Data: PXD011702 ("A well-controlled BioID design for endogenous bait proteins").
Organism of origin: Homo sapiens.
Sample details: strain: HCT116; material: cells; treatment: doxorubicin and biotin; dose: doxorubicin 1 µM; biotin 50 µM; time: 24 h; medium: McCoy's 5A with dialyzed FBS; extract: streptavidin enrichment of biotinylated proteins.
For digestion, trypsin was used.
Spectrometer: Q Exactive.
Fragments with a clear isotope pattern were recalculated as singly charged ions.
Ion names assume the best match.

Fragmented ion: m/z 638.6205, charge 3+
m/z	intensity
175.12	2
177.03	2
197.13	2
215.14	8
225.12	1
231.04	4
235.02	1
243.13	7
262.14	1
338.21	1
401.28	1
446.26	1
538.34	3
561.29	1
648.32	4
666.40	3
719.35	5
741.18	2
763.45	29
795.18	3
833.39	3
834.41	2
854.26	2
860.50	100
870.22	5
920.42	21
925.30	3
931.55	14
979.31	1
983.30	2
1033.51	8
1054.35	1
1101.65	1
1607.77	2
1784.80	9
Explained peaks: y1 (175.12), y3 (401.28), y4 (538.34), y5 (666.40), y6 (763.45), b5-H2O (795.18), y7 (860.50), b6 (870.22), y8 (931.55), b7 (983.30), b8 (1054.35), y10 (1101.65)
Leading candidate: C[Glutathione]SDSDGLAPPQHLIR
Reliability: 85%
Monoisotopic mass: 1912.8407 Da
Mass error: -0.6 ppm
Share of listed intensity explained: 64%
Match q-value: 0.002
Species: Homo sapiens
Measured neutral mass: 1912.840 Da
Stretches of unproven order: C1-D5